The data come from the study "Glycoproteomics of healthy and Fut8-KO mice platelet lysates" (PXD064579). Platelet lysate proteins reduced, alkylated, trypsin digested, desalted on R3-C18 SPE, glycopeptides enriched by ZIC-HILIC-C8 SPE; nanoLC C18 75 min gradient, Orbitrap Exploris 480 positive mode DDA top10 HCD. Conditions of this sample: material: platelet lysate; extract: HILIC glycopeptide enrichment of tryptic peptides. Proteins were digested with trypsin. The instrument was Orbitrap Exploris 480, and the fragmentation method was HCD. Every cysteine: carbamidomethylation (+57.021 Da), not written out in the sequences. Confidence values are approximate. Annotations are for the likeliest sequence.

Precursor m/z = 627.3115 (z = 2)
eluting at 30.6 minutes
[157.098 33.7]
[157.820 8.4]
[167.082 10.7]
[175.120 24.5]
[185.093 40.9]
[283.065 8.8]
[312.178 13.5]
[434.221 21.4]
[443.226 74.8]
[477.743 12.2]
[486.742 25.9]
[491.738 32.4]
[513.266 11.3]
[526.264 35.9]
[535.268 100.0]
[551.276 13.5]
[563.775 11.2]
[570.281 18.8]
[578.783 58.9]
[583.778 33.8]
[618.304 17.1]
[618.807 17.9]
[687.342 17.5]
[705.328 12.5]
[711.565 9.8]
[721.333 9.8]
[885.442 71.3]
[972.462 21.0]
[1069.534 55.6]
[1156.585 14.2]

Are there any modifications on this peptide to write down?
No.

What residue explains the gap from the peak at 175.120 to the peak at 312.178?
The peaks are 137.058 apart, matching histidine (H) with residue mass 137.059.

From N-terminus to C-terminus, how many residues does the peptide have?
Residue count: 11.

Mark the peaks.
m/z 175.120: y1 +R
m/z 312.178: y2 +H
m/z 687.342: y5 +HTH
m/z 885.442: y7 +PT
m/z 443.226: y7(2+)
m/z 486.742: y8(2+) +S
m/z 1069.534: y9 +P
m/z 535.268: y9(2+)
m/z 578.783: y10(2+) +S
m/z 185.093: b2 +PS
m/z 434.221: y7-H2O(2+)
m/z 477.743: y8-H2O(2+)
m/z 526.264: y9-H2O(2+)
m/z 167.082: b2-H2O
m/z 157.098: a2
m/z 618.304: precursor-H2O(2+)
m/z 618.807: precursor-NH3(2+)

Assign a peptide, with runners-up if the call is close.
PSPSPTHTHHR - secure